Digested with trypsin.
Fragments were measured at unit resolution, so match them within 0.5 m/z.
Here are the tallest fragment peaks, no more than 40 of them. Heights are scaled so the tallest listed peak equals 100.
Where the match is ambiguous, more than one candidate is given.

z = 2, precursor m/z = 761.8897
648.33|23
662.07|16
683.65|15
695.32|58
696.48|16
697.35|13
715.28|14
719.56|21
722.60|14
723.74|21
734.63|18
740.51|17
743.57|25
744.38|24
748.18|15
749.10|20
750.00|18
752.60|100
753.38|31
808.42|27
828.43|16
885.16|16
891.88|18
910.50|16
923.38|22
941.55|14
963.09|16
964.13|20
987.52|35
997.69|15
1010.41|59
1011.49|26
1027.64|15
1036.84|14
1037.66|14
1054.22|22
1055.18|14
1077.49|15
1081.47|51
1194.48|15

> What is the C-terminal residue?
That is lysine (K).

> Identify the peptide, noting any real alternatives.
* LSQLASDIGEQFSK [almost certain]

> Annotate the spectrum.
695.32 y6, 808.42 y7, 923.38 y8, 1010.41 y9, 1081.47 y10, 1194.48 y11, 715.28 b7, 828.43 b8, 752.60 p-18^2, 696.48 y6 13C, 1011.49 y9 13C